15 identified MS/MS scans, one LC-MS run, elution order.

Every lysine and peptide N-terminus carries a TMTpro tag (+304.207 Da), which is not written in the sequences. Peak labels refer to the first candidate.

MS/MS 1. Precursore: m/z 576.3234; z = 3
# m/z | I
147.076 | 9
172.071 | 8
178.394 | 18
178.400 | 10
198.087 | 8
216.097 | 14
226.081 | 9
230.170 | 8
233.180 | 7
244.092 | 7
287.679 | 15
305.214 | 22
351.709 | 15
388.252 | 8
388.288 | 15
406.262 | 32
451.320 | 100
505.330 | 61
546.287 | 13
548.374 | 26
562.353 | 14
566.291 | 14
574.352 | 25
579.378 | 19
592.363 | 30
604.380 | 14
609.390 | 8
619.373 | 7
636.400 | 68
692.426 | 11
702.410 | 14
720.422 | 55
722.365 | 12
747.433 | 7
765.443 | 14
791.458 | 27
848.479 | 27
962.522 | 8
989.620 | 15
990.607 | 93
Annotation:
mz,ion
451.320,y1
579.378,y2
636.400,y3
765.443,y4
406.262,b1
505.330,b2
592.363,b3
720.422,b4
791.458,b5
848.479,b6
962.522,b7
562.353,y2-NH3
619.373,y3-NH3
747.433,y4-H2O
574.352,b3-H2O
702.410,b4-H2O
692.426,a4
172.071,int. GN
198.087,int. SQ-H2O
216.097,int. SQ
226.081,int. NE-H2O
244.092,int. NE
305.214,cleaved tag
Peptide call: TVSQAGNEGQK, 99%

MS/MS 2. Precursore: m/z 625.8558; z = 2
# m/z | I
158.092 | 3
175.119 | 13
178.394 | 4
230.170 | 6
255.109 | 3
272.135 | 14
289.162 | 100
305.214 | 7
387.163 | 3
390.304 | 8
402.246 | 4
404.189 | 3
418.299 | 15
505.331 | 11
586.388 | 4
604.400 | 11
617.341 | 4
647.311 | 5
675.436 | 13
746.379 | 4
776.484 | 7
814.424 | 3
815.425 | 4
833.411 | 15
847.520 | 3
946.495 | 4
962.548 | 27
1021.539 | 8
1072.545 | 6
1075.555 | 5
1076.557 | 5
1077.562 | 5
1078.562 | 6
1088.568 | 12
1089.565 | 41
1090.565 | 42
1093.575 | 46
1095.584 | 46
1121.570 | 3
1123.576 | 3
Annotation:
mz,ion
175.119,y1
289.162,y2
404.189,y3
647.311,y6
746.379,y7
833.411,y8
418.299,b1
505.331,b2
604.400,b3
675.436,b4
776.484,b5
847.520,b6
962.548,b7
158.092,y1-NH3
272.135,y2-NH3
387.163,y3-NH3
586.388,b3-H2O
390.304,a1
617.341,prec-NH3^2
305.214,cleaved tag
Peptide call: LSVATADNR, 99%

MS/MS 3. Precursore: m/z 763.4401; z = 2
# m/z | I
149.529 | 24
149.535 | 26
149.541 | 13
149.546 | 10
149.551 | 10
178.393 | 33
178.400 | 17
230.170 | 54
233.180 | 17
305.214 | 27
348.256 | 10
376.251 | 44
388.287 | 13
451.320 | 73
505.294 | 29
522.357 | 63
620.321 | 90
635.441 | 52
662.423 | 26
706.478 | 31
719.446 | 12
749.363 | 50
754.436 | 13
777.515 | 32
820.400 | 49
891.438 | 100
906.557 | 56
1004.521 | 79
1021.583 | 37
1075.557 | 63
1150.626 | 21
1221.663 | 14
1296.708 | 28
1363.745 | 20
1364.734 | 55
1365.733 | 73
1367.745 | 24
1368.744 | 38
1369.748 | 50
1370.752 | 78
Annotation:
mz,ion
451.320,y1
522.357,y2
635.441,y3
706.478,y4
777.515,y5
906.557,y6
1021.583,y7
1150.626,y8
376.251,b1
505.294,b2
620.321,b3
749.363,b4
820.400,b5
891.438,b6
1004.521,b7
1075.557,b8
348.256,a1
754.436,prec-H2O^2
305.214,cleaved tag
Peptide call: AEDEAALAK, 99%

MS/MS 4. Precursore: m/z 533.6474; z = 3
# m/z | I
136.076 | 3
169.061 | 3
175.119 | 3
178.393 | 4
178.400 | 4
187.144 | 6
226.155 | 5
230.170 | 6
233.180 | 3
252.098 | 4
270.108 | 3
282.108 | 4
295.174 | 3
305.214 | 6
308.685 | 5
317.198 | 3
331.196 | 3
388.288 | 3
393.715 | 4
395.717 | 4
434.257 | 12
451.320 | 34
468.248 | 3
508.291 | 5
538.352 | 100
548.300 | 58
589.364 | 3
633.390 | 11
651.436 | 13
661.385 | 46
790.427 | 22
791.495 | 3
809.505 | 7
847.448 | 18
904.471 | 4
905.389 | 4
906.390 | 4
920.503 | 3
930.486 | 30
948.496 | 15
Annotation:
mz,ion
451.320,y1
538.352,y2
651.436,y3
809.505,y5
434.257,b1
548.300,b2
661.385,b3
790.427,b4
847.448,b5
948.496,b6
791.495,y5-H2O
930.486,b6-H2O
633.390,a3
920.503,a6
305.214,cleaved tag
Peptide call: ENIEGTISK, 99%

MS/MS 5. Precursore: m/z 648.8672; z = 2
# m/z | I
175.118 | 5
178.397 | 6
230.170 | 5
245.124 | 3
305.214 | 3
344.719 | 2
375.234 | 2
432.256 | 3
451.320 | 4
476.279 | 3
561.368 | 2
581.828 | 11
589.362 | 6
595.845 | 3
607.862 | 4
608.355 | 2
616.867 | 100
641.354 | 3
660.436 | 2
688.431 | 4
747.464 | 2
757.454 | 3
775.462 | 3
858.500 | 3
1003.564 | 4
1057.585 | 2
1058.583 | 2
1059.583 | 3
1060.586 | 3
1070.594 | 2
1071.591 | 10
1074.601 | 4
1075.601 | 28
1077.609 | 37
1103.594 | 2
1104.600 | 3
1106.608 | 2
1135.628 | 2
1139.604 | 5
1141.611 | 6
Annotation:
mz,ion
175.118,y1
375.234,y3
476.279,b2
589.362,b3
688.431,b4
775.462,b5
245.124,y2-NH3
757.454,b5-H2O
858.500,b6-CH4SO
1104.600,b8-H2O
561.368,a3
660.436,a4
747.464,a5
616.867,prec-CH4SO^2
305.214,cleaved tag
Peptide call: GNLVSM[+15.9949]LSR, 90%

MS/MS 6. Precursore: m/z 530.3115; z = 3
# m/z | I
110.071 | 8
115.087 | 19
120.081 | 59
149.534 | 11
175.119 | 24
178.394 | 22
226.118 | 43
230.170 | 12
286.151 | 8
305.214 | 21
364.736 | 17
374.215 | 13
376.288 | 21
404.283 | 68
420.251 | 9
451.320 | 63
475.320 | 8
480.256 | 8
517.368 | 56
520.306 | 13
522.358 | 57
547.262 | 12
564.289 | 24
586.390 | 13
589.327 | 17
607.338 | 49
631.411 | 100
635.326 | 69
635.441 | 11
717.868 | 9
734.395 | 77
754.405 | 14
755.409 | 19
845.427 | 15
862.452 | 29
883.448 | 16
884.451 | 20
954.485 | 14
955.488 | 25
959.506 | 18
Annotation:
mz,ion
451.320,y1
522.358,y2
635.441,y3
520.306,b2
607.338,b3
754.405,b4
883.448,b5
954.485,b6
589.327,b3-H2O
120.081,imm(F)
305.214,cleaved tag
Peptide call: TNSFEALAK, 99%

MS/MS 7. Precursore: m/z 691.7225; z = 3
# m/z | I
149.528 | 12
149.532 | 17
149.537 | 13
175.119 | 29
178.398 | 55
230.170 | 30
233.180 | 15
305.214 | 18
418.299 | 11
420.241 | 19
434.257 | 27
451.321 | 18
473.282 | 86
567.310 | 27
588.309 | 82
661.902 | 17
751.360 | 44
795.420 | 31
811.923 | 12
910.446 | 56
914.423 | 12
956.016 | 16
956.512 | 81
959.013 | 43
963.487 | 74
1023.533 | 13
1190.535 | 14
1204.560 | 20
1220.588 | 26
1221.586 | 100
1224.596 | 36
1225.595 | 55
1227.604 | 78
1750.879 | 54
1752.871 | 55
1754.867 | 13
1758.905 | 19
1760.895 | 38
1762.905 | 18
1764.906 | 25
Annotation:
mz,ion
451.321,y1
661.902,y5^2
434.257,b1
751.360,b4
914.423,b5
1190.535,b7
811.923,b8^2
305.214,cleaved tag
Peptide call: EMADYFEKK, 90%
Probable second peptide in the scan: DFIDDLNAR (2+), giving y1 175.119, y4 473.282, b2 567.310, y5 588.309, b4 795.420, b5 910.446, y8 963.487, b6 1023.533

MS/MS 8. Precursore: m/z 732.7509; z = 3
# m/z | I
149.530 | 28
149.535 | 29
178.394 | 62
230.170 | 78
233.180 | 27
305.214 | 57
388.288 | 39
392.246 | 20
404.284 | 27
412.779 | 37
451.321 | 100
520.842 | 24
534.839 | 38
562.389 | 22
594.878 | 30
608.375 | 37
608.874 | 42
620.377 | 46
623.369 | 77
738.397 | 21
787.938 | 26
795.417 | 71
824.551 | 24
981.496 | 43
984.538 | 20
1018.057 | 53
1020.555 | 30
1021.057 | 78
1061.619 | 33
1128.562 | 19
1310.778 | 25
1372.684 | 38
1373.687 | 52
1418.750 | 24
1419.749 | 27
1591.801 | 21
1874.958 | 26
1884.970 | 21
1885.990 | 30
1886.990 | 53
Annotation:
mz,ion
451.321,y1
623.369,y3
738.397,y4
795.417,y5
981.496,y6
1128.562,y7
1372.684,y9
392.246,b1
824.551,b2
412.779,b2^2
534.839,b4^2
608.375,b5^2
305.214,cleaved tag
608.874,b5^2 13C
1373.687,y9 13C
Peptide call: SKPFFWGDGDK, 99%

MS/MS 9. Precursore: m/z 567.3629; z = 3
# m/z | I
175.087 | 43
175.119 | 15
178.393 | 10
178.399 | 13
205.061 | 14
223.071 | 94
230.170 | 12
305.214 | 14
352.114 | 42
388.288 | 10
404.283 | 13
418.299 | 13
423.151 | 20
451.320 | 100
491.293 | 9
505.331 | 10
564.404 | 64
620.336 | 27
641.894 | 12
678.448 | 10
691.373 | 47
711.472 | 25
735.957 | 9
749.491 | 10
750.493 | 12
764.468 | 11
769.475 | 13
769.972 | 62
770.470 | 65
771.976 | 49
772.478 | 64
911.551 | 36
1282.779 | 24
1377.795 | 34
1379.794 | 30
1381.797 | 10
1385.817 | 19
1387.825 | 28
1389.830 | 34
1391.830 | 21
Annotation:
mz,ion
175.119,y1
1282.779,y8
641.894,y8^2
418.299,b1
505.331,b2
305.214,cleaved tag
Peptide call: ISFQLSKIR, 90%

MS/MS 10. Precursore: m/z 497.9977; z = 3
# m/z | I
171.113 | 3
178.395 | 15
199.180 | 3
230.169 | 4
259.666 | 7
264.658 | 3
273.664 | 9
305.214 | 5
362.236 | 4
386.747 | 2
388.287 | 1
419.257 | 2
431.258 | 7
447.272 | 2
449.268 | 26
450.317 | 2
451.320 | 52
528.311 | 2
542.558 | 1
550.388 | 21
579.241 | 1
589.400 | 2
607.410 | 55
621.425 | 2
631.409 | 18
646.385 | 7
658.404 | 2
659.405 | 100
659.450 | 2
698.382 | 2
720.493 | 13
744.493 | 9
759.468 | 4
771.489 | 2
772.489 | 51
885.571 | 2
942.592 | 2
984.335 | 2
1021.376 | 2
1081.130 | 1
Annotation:
mz,ion
451.320,y1
550.388,y2
607.410,y3
720.493,y4
362.236,b1
449.268,b2
659.405,b4
772.489,b5
885.571,b6
942.592,b7
589.400,y3-H2O
431.258,b2-H2O
528.311,b3-H2O
631.409,a4
744.493,a5
171.113,int. IG
305.214,cleaved tag
Peptide call: GSPLLIGVK, 99%

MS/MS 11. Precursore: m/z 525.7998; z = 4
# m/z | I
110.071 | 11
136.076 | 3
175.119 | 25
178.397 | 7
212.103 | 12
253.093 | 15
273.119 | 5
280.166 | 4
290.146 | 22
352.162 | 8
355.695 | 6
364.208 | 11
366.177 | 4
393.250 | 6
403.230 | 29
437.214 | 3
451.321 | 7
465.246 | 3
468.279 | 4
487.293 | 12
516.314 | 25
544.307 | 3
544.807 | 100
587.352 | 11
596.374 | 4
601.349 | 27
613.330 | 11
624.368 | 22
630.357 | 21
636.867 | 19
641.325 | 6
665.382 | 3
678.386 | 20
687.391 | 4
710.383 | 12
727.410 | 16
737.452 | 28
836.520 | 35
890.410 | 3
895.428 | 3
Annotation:
mz,ion
175.119,y1
290.146,y2
403.230,y3
516.314,y4
630.357,y5
727.410,y6
364.208,y6^2
468.279,b1
624.368,b3
737.452,b4
836.520,b5
487.293,b6^2
544.807,b7^2
601.349,b8^2
636.867,b9^2
687.391,b10^2
273.119,y2-NH3
613.330,y5-NH3
710.383,y6-NH3
355.695,y6-NH3^2
678.386,b10-H2O^2
596.374,a3
212.103,int. PN
253.093,int. HD
352.162,int. VHD
366.177,int. HDI
437.214,int. HDIA
465.246,int. IVHD
110.071,imm(H)
136.076,imm(Y)
Peptide call: YGVIVHDIATPNLIDR, 99%

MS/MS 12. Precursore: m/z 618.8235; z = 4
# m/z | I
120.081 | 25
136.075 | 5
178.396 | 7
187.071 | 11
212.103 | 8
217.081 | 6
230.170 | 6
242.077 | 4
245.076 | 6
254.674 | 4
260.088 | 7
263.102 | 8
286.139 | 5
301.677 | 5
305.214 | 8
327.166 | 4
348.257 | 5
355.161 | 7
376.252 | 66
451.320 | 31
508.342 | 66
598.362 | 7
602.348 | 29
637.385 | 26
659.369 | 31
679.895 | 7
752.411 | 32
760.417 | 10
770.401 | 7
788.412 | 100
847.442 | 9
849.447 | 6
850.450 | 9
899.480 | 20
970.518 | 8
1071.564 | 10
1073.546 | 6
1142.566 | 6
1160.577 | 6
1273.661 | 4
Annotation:
mz,ion
451.320,y1
508.342,y2
254.674,y2^2
637.385,y3
752.411,y4
899.480,y5
970.518,y6
1071.564,y7
376.252,b1
602.348,b3
659.369,b4
788.412,b5
1073.546,b8
1160.577,b9
1273.661,b10
770.401,b5-H2O
1142.566,b9-H2O
348.257,a1
760.417,a5
187.071,int. EG
217.081,int. DE-CO
242.077,int. GDS-H2O
245.076,int. DE
260.088,int. GDS
263.102,int. FD
286.139,int. LGD
120.081,imm(F)
305.214,cleaved tag
Peptide call: APEGELGDSLQTAFDEGK, 99%

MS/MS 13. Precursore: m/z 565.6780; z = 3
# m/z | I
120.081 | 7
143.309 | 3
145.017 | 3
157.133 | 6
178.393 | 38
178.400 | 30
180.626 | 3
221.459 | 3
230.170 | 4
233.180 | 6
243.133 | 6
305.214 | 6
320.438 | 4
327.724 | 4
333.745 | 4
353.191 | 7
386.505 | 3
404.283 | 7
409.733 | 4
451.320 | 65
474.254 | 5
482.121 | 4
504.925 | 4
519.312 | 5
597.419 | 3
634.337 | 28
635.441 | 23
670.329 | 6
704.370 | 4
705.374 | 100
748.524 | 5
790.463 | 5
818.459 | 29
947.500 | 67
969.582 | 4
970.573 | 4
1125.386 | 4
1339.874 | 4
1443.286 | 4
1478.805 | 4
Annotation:
mz,ion
451.320,y1
635.441,y3
748.524,y4
404.283,b1
519.312,b2
634.337,b3
705.374,b4
818.459,b5
947.500,b6
790.463,a5
243.133,int. IE
305.214,cleaved tag
Peptide call: VDDAIELALK, 99%

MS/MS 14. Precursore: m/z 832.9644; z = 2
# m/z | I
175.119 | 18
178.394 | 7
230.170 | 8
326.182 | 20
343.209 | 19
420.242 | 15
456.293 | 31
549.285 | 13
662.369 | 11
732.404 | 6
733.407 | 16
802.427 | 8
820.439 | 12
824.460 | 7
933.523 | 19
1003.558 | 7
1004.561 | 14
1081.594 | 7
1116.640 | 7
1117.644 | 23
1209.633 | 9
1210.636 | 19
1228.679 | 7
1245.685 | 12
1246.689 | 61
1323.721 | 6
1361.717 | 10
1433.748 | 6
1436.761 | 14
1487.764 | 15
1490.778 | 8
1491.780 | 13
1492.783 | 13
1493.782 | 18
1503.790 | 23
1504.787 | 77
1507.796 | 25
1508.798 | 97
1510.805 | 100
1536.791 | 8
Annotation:
mz,ion
175.119,y1
343.209,y3
456.293,y4
732.404,y6
1003.558,y9
1116.640,y10
1245.685,y11
420.242,b1
549.285,b2
662.369,b3
733.407,b4
820.439,b5
933.523,b6
1209.633,b8
326.182,y3-NH3
802.427,b5-H2O
Peptide call: DELASIFELPAR, 99%

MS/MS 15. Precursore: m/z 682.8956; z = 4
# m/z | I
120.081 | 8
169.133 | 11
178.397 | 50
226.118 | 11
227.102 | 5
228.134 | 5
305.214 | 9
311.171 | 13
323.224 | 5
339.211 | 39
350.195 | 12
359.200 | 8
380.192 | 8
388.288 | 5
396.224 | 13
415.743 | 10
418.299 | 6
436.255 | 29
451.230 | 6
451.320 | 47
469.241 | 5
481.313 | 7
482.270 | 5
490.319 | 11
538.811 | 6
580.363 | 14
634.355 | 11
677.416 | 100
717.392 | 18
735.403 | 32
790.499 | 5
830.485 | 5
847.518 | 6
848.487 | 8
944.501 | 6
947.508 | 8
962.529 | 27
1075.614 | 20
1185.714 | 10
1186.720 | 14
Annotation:
mz,ion
451.320,y1
580.363,y2
677.416,y3
339.211,y3^2
790.499,y4
847.518,y5
1185.714,y9
436.255,b1
634.355,b3
735.403,b4
848.487,b5
962.529,b6
1075.614,b7
717.392,b4-H2O
226.118,int. APG
227.102,int. PE
228.134,int. IN
311.171,int. PVN
396.224,int. PGALG
469.241,int. PVNSA
305.214,cleaved tag
1186.720,y9 13C
Peptide call: MPTTINIPVNSAPGALGLPEK, 99%

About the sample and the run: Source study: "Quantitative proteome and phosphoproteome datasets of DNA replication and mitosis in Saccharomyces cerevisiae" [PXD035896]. The sample was prepared from Saccharomyces cerevisiae. Cells harvested by centrifugation, rinsed with 20% TCA, digested, TMT-labelled and multiplexed; proteome and phosphopeptide-enriched fractions analysed on Orbitrap Fusion Lumos and Orbitrap Eclipse. The sample: strain: W303; material: cells; genotype: wild type; medium: YEPD (yeast extract, peptone, glucose); method: TMT isobaric labelling. The digest was prepared with trypsin. Fragmentation by HCD.